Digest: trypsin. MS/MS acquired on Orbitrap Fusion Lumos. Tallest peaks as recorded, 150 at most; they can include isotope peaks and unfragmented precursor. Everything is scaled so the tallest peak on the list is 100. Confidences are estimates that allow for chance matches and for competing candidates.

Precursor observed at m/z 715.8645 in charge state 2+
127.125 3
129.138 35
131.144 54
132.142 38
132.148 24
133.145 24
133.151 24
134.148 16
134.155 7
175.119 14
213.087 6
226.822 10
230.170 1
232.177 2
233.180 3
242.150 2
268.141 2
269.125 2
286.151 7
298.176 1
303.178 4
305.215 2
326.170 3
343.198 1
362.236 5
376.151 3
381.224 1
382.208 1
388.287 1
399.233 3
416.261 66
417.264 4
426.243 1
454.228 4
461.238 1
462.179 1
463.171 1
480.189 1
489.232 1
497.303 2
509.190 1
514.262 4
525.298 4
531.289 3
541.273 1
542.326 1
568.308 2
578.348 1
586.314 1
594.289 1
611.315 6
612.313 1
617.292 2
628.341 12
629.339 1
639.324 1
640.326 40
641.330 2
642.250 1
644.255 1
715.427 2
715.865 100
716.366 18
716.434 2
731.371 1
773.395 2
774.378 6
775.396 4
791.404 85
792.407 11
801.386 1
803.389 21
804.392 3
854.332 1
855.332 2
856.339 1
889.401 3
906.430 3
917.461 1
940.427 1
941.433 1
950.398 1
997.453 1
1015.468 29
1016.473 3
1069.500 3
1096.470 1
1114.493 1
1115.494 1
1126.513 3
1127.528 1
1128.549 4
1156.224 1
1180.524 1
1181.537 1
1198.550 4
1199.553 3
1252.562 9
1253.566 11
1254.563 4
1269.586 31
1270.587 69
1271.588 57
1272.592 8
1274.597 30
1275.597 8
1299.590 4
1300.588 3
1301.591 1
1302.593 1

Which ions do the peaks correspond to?
reporter: 127.125
reporter: 129.138
reporter: 131.144
reporter: 132.142
reporter: 132.148
reporter: 133.145
reporter: 133.151
reporter: 134.148
reporter: 134.155
y1: 175.119
internal PD: 213.087
internal IQ: 242.150
y2-NH3: 286.151
y2: 303.178
tag ion: 305.215
internal PDI: 326.170
b1: 362.236
internal DYP: 376.151
y3-NH3: 399.233
y3: 416.261
y3 isotope: 417.264
internal PDIQ: 454.228
internal YPDI: 489.232
a2: 497.303
y4-NH3: 514.262
b2: 525.298
y4: 531.289
y5-NH3: 611.315
y5-NH3 isotope: 612.313
y5: 628.341
y5 isotope: 629.339
b3: 640.326
b3 isotope: 641.330
prec++: 715.865
prec++ isotope: 716.366
y6-H2O: 773.395
y6-NH3: 774.378
a4: 775.396
y6: 791.404
y6 isotope: 792.407
b4: 803.389
b4 isotope: 804.392
y7-NH3: 889.401
y7: 906.430
b6-H2O: 997.453
b6: 1015.468
b6 isotope: 1016.473
y8: 1069.500
b7: 1128.549

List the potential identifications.
[+304.2071]-GYDYPDIQR
Posterior probability: 99%
Not ruled out: none in contention

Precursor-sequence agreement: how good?
Expected m/z 715.8654; deviation -1.2 ppm.

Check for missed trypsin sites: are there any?
Count: 0.

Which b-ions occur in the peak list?
b1, b2, b3, b4, b6 and b7.